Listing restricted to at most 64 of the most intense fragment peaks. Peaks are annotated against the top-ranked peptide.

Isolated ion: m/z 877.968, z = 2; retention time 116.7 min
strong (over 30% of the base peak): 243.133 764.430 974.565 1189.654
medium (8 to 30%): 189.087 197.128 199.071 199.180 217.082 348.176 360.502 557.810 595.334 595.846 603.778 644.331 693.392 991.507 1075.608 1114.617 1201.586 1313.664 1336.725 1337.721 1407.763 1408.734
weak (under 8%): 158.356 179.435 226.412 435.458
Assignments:
* 348.18 = y_3
* 991.51 = y_10
* 693.39 = b_6
* 764.43 = b_7
* 974.57 = b_9
* 1075.61 = b_10
* 1189.65 = b_12
* 595.33 = b_12++
* 1336.73 = b_13
* 1407.76 = b_14
* 243.13 = y_2-H2O
* 1114.62 = b_11-H2O
* 557.81 = b_11-H2O++
* 199.18 = a_2
* 189.09 = internal-SE-CO
* 199.07 = internal-SE-H2O
* 217.08 = internal-SE
* 1337.72 = b_13 M+1
Putative peptide: LLISHEAPLTGGFASEI
Confidence: 90%
Mods: none
Molecular formula: C80H127N19O25
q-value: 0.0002
From protein: 2-oxoisovalerate dehydrogenase subunit beta, mitochondrial (BCKDHB, P21953)
Protein positions: 325-341
Measured neutral mass: 1753.921 Da
Peptide ends: one end was not made by the enzyme
Order not shown by the fragments: L1-E6, P8-L9, S15-I17

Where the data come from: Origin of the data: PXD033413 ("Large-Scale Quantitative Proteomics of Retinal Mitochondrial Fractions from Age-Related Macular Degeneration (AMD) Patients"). Source organism: Homo sapiens. RPE pellets freeze/thawed, differential centrifugation to organelle-enriched fraction; surfactant cocktail extraction, precipitation, on-pellet tryptic digestion; nano-LC (65 cm C18, 180 min) Orbitrap Fusion Lumos DDA, HCD, 240k MS1 (IonStar label-free). The sample: material: retinal pigment epithelium, organelle-enriched fraction; clinical group: early AMD (Minnesota Grading System stage 2). Protein digestion was performed with trypsin. These spectra were measured on Orbitrap Fusion Lumos.